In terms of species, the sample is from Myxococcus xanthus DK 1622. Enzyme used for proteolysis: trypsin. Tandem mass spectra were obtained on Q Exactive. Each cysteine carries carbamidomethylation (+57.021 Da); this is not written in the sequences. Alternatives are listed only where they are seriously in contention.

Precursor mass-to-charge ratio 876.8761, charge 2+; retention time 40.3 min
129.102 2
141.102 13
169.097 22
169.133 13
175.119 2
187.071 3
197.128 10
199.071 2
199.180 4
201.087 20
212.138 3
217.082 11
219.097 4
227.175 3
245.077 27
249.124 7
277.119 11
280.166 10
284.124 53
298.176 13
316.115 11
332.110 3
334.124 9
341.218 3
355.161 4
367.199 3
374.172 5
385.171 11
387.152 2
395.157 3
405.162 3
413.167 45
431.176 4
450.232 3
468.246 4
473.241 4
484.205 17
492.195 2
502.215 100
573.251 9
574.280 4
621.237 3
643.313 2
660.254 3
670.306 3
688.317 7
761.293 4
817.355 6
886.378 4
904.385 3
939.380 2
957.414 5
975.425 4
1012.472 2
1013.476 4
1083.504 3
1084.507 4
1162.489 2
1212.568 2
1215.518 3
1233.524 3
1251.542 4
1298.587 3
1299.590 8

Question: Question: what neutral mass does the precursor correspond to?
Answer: The calculation (m/z − 1.00728) × 2 returns 1751.738 Da.

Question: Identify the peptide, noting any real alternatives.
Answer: FEPVTSTSDESAPADEA
Conf.: almost certain, 99%

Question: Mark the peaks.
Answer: y2 219.10; y3 334.12; y4 405.16; y5 502.22; y6 573.25; b2 277.12; b3 374.17; b4 473.24; b5 574.28; b12 1251.54; y2-H2O 201.09; y3-H2O 316.12; y4-H2O 387.15; y5-H2O 484.21; b6-H2O 643.31; b11-H2O 1162.49; b12-H2O 1233.52; a2 249.12; internal PVT-H2O 280.17; internal PAD 284.12; internal PVT 298.18; internal SDE 332.11; internal APAD 355.16; internal ESAP 385.17; internal PADE 413.17

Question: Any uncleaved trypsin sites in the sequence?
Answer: Count: 0.